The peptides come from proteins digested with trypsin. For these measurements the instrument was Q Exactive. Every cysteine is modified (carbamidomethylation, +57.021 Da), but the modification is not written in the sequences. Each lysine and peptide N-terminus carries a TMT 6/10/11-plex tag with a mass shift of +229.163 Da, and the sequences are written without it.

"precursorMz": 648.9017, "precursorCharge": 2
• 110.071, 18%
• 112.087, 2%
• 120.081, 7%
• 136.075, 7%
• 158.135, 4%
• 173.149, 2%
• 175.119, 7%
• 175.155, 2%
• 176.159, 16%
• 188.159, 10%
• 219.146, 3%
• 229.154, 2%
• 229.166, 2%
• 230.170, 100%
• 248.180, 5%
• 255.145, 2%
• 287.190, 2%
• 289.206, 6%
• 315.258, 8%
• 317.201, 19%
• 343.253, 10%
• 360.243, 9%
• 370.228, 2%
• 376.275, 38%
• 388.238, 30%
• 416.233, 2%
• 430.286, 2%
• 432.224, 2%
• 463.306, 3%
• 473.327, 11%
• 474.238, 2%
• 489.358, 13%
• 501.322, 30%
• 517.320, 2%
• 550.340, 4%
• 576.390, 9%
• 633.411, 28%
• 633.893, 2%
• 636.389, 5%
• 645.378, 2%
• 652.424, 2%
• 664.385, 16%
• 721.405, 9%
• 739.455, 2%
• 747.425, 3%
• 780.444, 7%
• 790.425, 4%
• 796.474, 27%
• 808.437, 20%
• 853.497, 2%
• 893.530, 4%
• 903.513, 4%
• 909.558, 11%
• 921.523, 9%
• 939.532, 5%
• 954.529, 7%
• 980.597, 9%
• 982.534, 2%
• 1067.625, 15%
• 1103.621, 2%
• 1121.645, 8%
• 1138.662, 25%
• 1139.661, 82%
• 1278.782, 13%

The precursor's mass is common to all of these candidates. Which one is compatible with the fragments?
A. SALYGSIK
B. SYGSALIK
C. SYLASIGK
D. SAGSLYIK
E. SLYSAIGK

It is A, SALYGSIK. The b and y ions that match come to 14 for A, 6 for B, 6 for C, 10 for D and 5 for E.

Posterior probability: 99%
Identified fragments:
- Y immonium, 136.075
- cleaved tag, 230.170
- a1, 289.206
- b1, 317.201
- a2, 360.243
- b2-H2O, 370.228
- y1, 376.275
- b2, 388.238
- a3, 473.327
- y2, 489.358
- b3, 501.322
- y3, 576.390
- y4, 633.411
- a4, 636.389
- b4, 664.385
- b5, 721.405
- a6, 780.444
- b6-H2O, 790.425
- y5, 796.474
- b6, 808.437
- a7, 893.530
- b7-H2O, 903.513
- y6, 909.558
- b7, 921.523
- y7, 980.597